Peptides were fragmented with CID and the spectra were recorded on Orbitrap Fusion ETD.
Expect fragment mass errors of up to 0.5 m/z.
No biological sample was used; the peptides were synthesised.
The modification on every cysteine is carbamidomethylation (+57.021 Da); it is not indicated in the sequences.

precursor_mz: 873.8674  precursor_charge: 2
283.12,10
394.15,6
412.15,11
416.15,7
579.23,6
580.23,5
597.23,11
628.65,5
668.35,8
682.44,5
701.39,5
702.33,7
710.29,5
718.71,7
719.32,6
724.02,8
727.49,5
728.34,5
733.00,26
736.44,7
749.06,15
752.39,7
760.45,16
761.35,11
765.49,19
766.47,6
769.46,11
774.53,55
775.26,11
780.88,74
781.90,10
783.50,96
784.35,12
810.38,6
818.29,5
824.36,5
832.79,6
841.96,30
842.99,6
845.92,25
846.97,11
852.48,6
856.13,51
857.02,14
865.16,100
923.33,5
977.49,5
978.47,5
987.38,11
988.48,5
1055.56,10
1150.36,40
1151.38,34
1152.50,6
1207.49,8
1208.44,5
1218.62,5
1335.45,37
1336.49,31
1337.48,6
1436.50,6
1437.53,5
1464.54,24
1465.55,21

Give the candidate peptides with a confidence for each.
FYTSSTHYYGQETY (confident, 99%)

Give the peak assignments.
597.23 [y5]; 760.45 [y6]; 923.33 [y7]; 1335.45 [y11]; 1436.50 [y12]; 718.71 [y12^2+]; 824.36 [b7]; 987.38 [b8]; 1150.36 [b9]; 1207.49 [b10]; 1464.54 [b12]; 733.00 [b12^2+]; 783.50 [b13^2+]; 579.23 [y5-H2O]; 283.12 [y2 or a2]; 412.15 [y3 or b3]; 865.16 [precursor-H2O^2+]; 988.48 [b8 isotope]; 1151.38 [b9 isotope]; 1208.44 [b10 isotope]; 1336.49 [y11 isotope]; 1437.53 [y12 isotope]; 1465.55 [b12 isotope]

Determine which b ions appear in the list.
b7, b8, b9, b10, b12 and b13.

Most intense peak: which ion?
m/z 865.16 is identified as precursor-H2O^2+, representing the whole peptide after loss of water.

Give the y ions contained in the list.
y5, y6, y7, y11 and y12.